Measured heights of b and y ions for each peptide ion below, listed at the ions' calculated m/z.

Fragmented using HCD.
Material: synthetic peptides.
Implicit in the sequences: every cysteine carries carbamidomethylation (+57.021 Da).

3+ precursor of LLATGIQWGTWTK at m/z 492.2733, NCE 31
mz=147.11 int=20 [y1]
mz=227.18 int=52 [b2]
mz=248.16 int=30 [y2]
mz=298.21 int=8 [b3]
mz=434.24 int=20 [y3]
mz=456.28 int=85 [b5]
mz=535.29 int=11 [y4]
mz=569.37 int=45 [b6]
mz=592.31 int=100 [y5]
mz=697.42 int=13 [b7]
mz=778.39 int=76 [y6]
mz=906.45 int=13 [y7]

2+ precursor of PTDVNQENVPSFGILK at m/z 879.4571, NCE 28
mz=147.11 int=9 [y1]
mz=199.11 int=8 [b2]
mz=260.20 int=19 [y2]
mz=314.13 int=37 [b3]
mz=373.28 int=3 [y3]
mz=413.20 int=28 [b4]
mz=430.30 int=12 [y4]
mz=527.25 int=14 [b5]
mz=655.30 int=11 [b6]
mz=664.40 int=4 [y6]
mz=673.36 int=2 [y12(2+)]
mz=722.89 int=1 [y13(2+)]
mz=761.46 int=100 [y7]
mz=784.35 int=9 [b7]
mz=830.93 int=1 [y15(2+)]
mz=860.52 int=12 [y8]
mz=898.39 int=9 [b8]
mz=974.57 int=18 [y9]
mz=997.46 int=26 [b9]
mz=1094.51 int=1 [b10]
mz=1103.61 int=19 [y10]
mz=1181.54 int=1 [b11]
mz=1231.67 int=10 [y11]
mz=1345.71 int=22 [y12]
mz=1385.63 int=3 [b13]
mz=1444.78 int=4 [y13]
mz=1498.72 int=2 [b14]
mz=1559.81 int=4 [y14]
mz=1660.85 int=1 [y15]

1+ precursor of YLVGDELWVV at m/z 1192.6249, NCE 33
mz=277.15 int=100 [b2]
mz=376.22 int=23 [b3]
mz=548.27 int=22 [b5]
mz=677.31 int=40 [b6]
mz=790.40 int=26 [b7]
mz=976.48 int=23 [b8]
mz=1075.55 int=23 [b9]

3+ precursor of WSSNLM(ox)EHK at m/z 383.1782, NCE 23
mz=142.59 int=1 [y2(2+)]
mz=147.11 int=9 [y1]
mz=207.11 int=1 [y3(2+)]
mz=274.12 int=2 [b2]
mz=280.63 int=3 [y4(2+)]
mz=284.17 int=7 [y2]
mz=337.17 int=7 [y5(2+)]
mz=394.19 int=9 [y6(2+)]
mz=413.21 int=8 [y3]
mz=437.71 int=21 [y7(2+)]
mz=475.19 int=2 [b4]
mz=481.22 int=100 [y8(2+)]
mz=501.21 int=8 [b8(2+)]
mz=560.25 int=17 [y4]
mz=588.28 int=1 [b5]
mz=673.33 int=6 [y5]
mz=787.38 int=7 [y6]
mz=874.41 int=1 [y7]

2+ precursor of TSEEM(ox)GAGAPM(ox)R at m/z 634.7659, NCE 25
mz=175.12 int=7 [y1]
mz=189.09 int=11 [b2]
mz=318.13 int=8 [b3]
mz=322.15 int=2 [y2]
mz=411.68 int=6 [y8(2+)]
mz=419.21 int=100 [y3]
mz=447.17 int=19 [b4]
mz=476.20 int=13 [y9(2+)]
mz=490.24 int=19 [y4]
mz=540.73 int=22 [y10(2+)]
mz=547.27 int=75 [y5]
mz=584.24 int=11 [y11(2+)]
mz=594.21 int=14 [b5]
mz=618.30 int=16 [y6]
mz=651.23 int=4 [b6]
mz=675.32 int=65 [y7]
mz=722.27 int=18 [b7]
mz=779.29 int=6 [b8]
mz=822.36 int=36 [y8]
mz=850.32 int=26 [b9]
mz=951.40 int=23 [y9]
mz=1080.44 int=9 [y10]
mz=1094.41 int=3 [b11]
mz=1167.48 int=1 [y11]

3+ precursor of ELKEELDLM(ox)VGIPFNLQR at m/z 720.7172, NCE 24
mz=175.12 int=1 [y1]
mz=243.13 int=1 [b2]
mz=303.18 int=1 [y2]
mz=371.23 int=1 [b3]
mz=387.72 int=40 [y6(2+)]
mz=416.26 int=1 [y3]
mz=444.26 int=3 [y7(2+)]
mz=472.77 int=1 [y8(2+)]
mz=485.76 int=3 [b8(2+)]
mz=500.27 int=1 [b4]
mz=522.30 int=1 [y9(2+)]
mz=530.30 int=3 [y4]
mz=559.28 int=15 [b9(2+)]
mz=595.82 int=2 [y10(2+)]
mz=608.81 int=8 [b10(2+)]
mz=629.31 int=1 [b5]
mz=637.32 int=27 [b11(2+)]
mz=652.36 int=1 [y11(2+)]
mz=677.37 int=3 [y5]
mz=693.86 int=11 [b12(2+)]
mz=742.39 int=2 [b13(2+)]
mz=742.40 int=2 [b6]
mz=774.43 int=100 [y6]
mz=857.43 int=4 [b7]
mz=872.94 int=1 [b15(2+)]
mz=887.51 int=6 [y7]
mz=929.49 int=1 [b16(2+)]
mz=944.53 int=19 [y8]
mz=970.51 int=5 [b8]
mz=1043.60 int=6 [y9]
mz=1117.54 int=6 [b9]
mz=1190.64 int=1 [y10]
mz=1216.61 int=2 [b10]
mz=1273.63 int=12 [b11]
mz=1386.72 int=7 [b12]

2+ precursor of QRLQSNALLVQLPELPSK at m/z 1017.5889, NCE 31
mz=147.11 int=7 [y1]
mz=234.14 int=10 [y2]
mz=331.20 int=100 [y3]
mz=444.28 int=24 [y4]
mz=512.80 int=13 [b9(2+)]
mz=562.33 int=7 [b10(2+)]
mz=562.34 int=7 [y10(2+)]
mz=626.36 int=14 [b11(2+)]
mz=670.38 int=63 [y6]
mz=682.90 int=12 [b12(2+)]
mz=727.38 int=2 [b6]
mz=783.46 int=11 [y7]
mz=795.95 int=5 [b14(2+)]
mz=798.42 int=5 [b7]
mz=911.51 int=21 [b8]
mz=911.52 int=21 [y8]
mz=1010.59 int=8 [y9]
mz=1024.59 int=16 [b9]
mz=1123.66 int=27 [b10]
mz=1123.67 int=27 [y10]
mz=1251.72 int=18 [b11]
mz=1364.80 int=36 [b12]
mz=1590.90 int=9 [b14]
mz=1703.98 int=10 [b15]